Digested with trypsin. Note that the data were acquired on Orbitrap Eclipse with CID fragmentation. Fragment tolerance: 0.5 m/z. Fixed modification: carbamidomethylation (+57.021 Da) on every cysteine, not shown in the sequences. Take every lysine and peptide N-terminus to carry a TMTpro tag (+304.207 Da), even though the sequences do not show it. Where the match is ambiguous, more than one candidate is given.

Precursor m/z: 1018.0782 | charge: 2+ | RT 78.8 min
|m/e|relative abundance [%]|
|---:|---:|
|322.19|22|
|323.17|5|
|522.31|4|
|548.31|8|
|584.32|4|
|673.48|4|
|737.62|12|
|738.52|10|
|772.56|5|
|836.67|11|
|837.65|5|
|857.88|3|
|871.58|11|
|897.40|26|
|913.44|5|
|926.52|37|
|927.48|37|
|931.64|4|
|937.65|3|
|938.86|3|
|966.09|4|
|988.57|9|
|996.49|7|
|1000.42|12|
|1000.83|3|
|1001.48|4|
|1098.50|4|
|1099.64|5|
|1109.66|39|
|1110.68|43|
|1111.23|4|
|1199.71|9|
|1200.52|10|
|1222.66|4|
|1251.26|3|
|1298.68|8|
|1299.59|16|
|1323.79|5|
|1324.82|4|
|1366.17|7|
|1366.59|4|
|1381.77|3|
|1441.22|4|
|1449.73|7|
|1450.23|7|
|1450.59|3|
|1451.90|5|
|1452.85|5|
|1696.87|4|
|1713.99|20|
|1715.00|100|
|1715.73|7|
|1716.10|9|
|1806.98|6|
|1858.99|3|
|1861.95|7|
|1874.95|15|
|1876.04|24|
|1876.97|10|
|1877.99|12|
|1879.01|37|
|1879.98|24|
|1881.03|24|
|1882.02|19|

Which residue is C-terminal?
R, that is, arginine.

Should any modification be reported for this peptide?
No.

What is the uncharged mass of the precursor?
2034.142 Da, the result of (m/z minus 1.00728) times 2.

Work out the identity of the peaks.
y(2) 322.19 | y(4) 584.32 | b(1) 737.62 | b(2) 836.67 | b(2) iso1 837.65 | y(8) 926.52 | b(3) 937.65 | y(10) 1098.50 | b(5) 1109.66 | y(11) 1199.71 | b(6) 1222.66 | y(12) 1298.68 | b(7) 1323.79 | b(7) iso1 1324.82 | b(9) 1451.90 | b(9) iso1 1452.85 | b(11)-17 1696.87 | b(11) 1713.99

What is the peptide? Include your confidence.
KVTGDLTGAFDFR, firm

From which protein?
phospholipase C (KY5_5660, A0A291QGJ5), residues 468 to 480.

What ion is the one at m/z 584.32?
It is y(4) at m/z 584.32: the last 4 residues (FDFR), charge 1+.

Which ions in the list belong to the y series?
y2, y4, y8, y10, y11 and y12.